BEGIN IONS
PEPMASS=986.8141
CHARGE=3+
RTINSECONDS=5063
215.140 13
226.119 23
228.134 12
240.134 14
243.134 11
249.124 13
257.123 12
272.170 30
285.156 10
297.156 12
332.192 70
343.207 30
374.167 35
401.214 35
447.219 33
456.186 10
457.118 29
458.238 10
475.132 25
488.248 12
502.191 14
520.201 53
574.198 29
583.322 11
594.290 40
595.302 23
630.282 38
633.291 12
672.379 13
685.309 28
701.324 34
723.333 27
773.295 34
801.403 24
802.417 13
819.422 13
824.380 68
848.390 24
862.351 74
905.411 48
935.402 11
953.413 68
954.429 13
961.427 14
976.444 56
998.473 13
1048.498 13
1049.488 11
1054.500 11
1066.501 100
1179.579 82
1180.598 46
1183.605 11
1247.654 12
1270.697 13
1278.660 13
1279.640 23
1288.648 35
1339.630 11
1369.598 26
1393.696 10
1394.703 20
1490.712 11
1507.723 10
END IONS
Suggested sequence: GTVTFIAEPGSYDINDVILETEFDGQK
Match probability: 90%
Matched intensity: 42%
Protein match: H(+)-transporting two-sector ATPase (DPMN_076051, A0A9D3YIE1)
Protein's organism: Dreissena polymorpha
Neutral mass: 2957.420 Da
Residues the ladder does not order: G1-E8, P9-I14, G25-K27
Annotated peaks: 332.192 (y3) | 447.219 (y4) | 594.290 (y5) | 723.333 (y6) | 824.380 (y7) | 953.413 (y8) | 1066.501 (y9) | 1179.579 (y10) | 1278.660 (y11) | 1393.696 (y12) | 1507.723 (y13) | 819.422 (b8) | 935.402 (y8-H2O) | 1048.498 (y9-H2O) | 1049.488 (y9-NH3) | 1490.712 (y13-NH3) | 240.134 (b3-H2O) | 488.248 (b5-H2O) | 672.379 (b7-H2O) | 801.403 (b8-H2O) | 520.201 (PGSYD internal) | 633.291 (PGSYDI internal)

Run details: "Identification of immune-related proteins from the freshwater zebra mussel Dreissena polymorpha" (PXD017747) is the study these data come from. Material from Dreissena polymorpha was analysed. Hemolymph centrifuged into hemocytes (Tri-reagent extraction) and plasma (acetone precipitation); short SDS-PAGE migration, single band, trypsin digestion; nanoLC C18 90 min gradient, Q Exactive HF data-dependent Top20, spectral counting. Proteolysis: trypsin. Instrument of acquisition: Q Exactive HF.